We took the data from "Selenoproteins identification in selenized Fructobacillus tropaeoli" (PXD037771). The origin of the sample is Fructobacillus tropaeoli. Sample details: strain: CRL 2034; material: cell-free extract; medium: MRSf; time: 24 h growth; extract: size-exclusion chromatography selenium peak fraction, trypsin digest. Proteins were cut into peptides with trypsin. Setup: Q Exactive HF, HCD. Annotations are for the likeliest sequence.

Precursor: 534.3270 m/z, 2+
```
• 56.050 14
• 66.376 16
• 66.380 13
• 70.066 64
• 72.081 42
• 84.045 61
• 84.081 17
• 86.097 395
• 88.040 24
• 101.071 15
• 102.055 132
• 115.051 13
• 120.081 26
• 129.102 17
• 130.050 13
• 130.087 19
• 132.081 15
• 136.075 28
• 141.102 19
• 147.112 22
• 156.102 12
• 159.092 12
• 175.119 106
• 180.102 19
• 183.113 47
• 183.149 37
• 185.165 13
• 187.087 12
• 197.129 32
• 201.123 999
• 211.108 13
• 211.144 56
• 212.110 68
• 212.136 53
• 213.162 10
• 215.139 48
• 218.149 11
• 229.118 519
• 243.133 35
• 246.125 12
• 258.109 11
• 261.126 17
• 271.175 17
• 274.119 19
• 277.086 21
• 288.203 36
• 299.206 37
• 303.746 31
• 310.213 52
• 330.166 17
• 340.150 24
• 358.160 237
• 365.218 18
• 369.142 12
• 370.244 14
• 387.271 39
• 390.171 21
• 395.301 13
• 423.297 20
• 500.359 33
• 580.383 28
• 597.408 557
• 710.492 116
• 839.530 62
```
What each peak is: 175.12 = y1 +R, 288.20 = y2 +I, 387.27 = y3 +V, 500.36 = y4 +L, 597.41 = y5 +P, 299.21 = y5 2+, 710.49 = y6 +L, 839.53 = y7 +E, 229.12 = b2 +DL, 358.16 = b3 +E, 271.18 = y2-NH3, 370.24 = y3-NH3, 580.38 = y5-NH3, 211.11 = b2-H2O, 340.15 = b3-H2O, 88.04 = a1, 201.12 = a2, 330.17 = a3, 183.15 = internal LP-CO, 185.17 = internal LV-CO, 211.14 = internal LP, 213.16 = internal LV, 215.14 = internal LE-CO, 243.13 = internal LE, 310.21 = internal PLV, 423.30 = internal LPLV, 70.07 = P immonium, 72.08 = V immonium, 84.05 = E-H2O immonium, 86.10 = L/I immonium, 102.06 = E immonium
Assignment: DLELPLVIR, 99%
Elemental formula: C49H86N12O14 | Theoretical neutral mass: 1066.6386 Da | Precursor error: +0.8 ppm | Bonds covered: 7 of 8 | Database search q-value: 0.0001 | Stretches of unproven order: D1-L2